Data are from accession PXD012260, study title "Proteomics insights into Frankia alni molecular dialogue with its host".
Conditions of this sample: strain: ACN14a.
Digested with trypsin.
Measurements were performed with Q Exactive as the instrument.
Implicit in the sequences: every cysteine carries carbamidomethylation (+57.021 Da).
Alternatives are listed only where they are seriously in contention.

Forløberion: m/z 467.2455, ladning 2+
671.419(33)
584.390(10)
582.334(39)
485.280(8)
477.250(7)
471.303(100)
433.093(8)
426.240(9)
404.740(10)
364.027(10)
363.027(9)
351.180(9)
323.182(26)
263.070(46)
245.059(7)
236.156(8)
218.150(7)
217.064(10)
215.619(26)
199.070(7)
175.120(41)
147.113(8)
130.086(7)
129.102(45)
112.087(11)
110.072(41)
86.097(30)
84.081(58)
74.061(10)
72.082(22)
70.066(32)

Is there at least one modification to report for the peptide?
Yes, it carries oxidation on M1.

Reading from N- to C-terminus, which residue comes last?
Arginine, written R.

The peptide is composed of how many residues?
The peptide has 8 residues.

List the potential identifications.
M[Oxidation]DSLPAKR, very high

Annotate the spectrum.
471.303: y_4
84.081: imm(K-17)
263.070: b_2
175.120: y_1
671.419: y_6
70.066: imm(P)
86.097: imm(L/I)
112.087: imm(R-17)
584.390: y_5
236.156: y_4(2+)
199.070: b_2-64
245.059: b_2-18

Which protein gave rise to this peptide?
histidine kinase (FRAAL1148, Q0RRK7), residues 176 to 183.

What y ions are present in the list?
y1, y4, y5 and y6.

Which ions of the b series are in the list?
b2.

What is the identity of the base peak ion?
For m/z 471.303, the assignment is y_4: the last 4 residues (PAKR), charge 1+.